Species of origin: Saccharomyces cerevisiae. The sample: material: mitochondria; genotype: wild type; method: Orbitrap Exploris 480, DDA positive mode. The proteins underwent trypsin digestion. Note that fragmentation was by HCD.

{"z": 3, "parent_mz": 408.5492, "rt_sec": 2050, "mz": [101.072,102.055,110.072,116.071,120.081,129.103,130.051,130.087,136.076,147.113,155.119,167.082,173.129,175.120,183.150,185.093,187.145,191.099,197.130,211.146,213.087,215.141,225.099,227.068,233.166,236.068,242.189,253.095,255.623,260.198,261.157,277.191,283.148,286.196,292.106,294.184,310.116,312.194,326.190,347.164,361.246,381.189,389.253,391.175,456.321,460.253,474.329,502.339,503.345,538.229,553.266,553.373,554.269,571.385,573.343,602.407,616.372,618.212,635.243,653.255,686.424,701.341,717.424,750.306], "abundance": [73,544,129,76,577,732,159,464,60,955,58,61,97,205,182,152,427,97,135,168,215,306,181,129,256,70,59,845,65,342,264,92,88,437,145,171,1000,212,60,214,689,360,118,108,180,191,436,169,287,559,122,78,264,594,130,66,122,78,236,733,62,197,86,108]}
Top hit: DHGVEDPLTLK
Confidence in the match: 99%
PTMs: none; Elemental formula: C53H86N14O19; Monoisotopic mass: 1222.6194 Da; Error: +5.2 ppm; Bond coverage: 8 of 10; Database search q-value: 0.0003; Protein match: Small ribosomal subunit protein uS17m (MRPS17, Q03246); Residues: 206-216; Protein's organism: Saccharomyces cerevisiae; Residues whose order the peaks leave open: D1-H2, V4-E5
Assigned peaks: 310.116 (b3) | 147.113 (y1) | 253.095 (b2) | 653.255 (b6) | 129.103 (y1-H2O) | 361.246 (y3) | 571.385 (y5) | 538.229 (b5) | 102.055 (imm. E) | 130.087 (y1-NH3) | 286.196 (y5++) | 474.329 (y4) | 187.145 (int. LT-CO) | 260.198 (y2) | 215.141 (int. LT) | 635.243 (b6-H2O) | 213.087 (int. DP) | 312.194 (int. PLT) | 183.150 (int. PL-CO) | 225.099 (a2) | 456.321 (y4-H2O) | 294.184 (int. PLT-H2O) | 211.146 (int. PL) | 185.093 (int. DP-CO) | 292.106 (b3-H2O) | 197.130 (int. LT-H2O) | 110.072 (imm. H) | 750.306 (b7) | 391.175 (b4-H2O) | 277.191 (y5-H2O++) | 553.373 (y5-H2O) | 242.189 (y2-H2O)